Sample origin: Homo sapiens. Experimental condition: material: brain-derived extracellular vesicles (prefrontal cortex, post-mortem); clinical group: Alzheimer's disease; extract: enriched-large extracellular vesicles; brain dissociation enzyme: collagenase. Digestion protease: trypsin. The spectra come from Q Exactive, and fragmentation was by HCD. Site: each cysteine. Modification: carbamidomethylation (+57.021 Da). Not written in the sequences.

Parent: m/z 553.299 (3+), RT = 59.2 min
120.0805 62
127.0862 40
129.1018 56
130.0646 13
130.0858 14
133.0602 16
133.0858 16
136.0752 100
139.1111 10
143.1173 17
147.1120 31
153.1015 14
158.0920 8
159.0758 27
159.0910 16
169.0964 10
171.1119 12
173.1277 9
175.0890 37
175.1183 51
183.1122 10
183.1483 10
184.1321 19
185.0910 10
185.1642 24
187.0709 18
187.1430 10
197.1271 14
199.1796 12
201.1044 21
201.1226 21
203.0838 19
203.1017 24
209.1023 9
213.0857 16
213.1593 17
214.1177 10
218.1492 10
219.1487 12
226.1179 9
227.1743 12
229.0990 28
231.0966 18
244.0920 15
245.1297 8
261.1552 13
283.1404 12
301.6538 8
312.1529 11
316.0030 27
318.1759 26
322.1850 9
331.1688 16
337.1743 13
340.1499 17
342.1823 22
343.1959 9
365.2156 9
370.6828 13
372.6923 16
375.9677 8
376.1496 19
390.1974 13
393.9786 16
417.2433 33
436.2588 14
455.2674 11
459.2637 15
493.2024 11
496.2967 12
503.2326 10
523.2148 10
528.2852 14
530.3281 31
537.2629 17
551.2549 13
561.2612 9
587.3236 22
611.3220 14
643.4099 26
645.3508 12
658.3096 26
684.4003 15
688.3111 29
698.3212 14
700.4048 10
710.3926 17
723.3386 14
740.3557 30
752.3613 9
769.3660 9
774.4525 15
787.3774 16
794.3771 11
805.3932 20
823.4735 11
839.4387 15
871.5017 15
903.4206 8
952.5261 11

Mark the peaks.
147.11 -> y1 +K | 261.16 -> y2 +N | 318.18 -> y3 +G | 417.24 -> y4 +V | 530.33 -> y5 +L | 643.41 -> y6 +I | 774.45 -> y7 +M | 871.50 -> y8 +P | 436.26 -> y8^2+ | 343.20 -> b3 +VKD | 688.31 -> b6 +TED | 787.38 -> b7 +V | 129.10 -> y1-H2O | 130.09 -> y1-NH3 | 769.37 -> b7-H2O

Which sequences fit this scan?
VKDTEDVPMILVGNK (99%)